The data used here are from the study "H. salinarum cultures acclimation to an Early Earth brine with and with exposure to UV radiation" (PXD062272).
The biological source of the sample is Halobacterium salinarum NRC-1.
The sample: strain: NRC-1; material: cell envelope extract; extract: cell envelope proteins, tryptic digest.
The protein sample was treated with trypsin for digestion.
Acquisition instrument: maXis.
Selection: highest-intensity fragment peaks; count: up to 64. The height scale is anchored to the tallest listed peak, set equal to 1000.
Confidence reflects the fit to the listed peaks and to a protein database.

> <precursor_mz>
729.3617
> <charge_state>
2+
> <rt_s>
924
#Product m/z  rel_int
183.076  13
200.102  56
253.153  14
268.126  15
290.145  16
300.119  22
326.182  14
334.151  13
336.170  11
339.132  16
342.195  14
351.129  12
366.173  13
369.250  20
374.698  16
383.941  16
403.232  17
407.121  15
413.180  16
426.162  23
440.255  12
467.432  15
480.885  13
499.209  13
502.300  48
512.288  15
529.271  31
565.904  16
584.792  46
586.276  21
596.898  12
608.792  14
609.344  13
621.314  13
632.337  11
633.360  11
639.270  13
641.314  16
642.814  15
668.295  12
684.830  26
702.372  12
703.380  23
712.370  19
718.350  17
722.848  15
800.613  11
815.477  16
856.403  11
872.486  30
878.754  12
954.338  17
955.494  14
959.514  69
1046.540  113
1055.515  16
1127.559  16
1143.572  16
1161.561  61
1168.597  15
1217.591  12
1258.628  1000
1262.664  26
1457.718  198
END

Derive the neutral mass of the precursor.
Take the m/z, subtract 1.00728, multiply what remains by 2, and you get 1456.709 Da.

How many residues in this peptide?
Residues: 14.

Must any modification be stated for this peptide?
None.

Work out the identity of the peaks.
m/z 1258.628: y12
m/z 1457.718: parent
m/z 1046.540: y10
m/z 959.514: y9
m/z 1161.561: y11
m/z 200.102: b2
m/z 502.300: y4
m/z 872.486: y8
m/z 684.830: y13-H2O²⁺
m/z 300.119: internal PDS
m/z 403.232: y3
m/z 290.145: y2
m/z 1143.572: y11-H2O
m/z 1055.515: b11
m/z 815.477: y7
m/z 1168.597: b12
m/z 621.314: y12-NH3²⁺
m/z 183.076: b2-NH3
m/z 499.209: b5
m/z 702.372: y6

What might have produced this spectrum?
AQPDSSGLAEVLDR
Confidence: firm, 99%